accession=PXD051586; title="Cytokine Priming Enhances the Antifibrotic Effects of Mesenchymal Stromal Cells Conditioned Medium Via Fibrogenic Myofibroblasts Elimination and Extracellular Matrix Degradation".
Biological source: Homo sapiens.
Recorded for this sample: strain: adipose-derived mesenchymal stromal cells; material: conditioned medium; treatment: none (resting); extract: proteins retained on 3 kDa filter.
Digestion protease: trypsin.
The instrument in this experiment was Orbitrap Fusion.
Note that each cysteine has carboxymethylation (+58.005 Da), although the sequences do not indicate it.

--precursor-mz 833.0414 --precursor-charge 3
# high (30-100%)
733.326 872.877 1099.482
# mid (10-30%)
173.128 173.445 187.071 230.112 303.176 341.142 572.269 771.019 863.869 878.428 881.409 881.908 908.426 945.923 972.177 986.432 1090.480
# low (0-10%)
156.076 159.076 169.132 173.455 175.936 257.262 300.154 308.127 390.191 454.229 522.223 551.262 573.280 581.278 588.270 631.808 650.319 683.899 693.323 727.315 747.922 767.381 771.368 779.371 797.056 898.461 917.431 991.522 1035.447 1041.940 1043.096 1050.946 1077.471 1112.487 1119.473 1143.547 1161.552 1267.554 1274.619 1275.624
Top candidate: DAIPENLPPLTADFAEDKDVCK and a calcium ion in place of two protons (+37.947 Da), position not fixed by the fragments (prob. 40%)
Precursor neutral mass: 2496.102 Da
Ions assigned: 159.076 a2, 187.071 b2, 300.154 b3, 308.127 y2, 341.142 internal PEN, 454.229 internal IPEN, 522.223 y4, 650.319 y5, 733.326 y19^3+, 771.019 y20^3+, 863.869 y15-H2O^2+, 872.877 y15^2+, 986.432 y17^2+, 1041.940 y18-H2O^2+, 1050.946 y18^2+, 1090.480 y19-H2O^2+, 1099.482 y19^2+, 1112.487 y9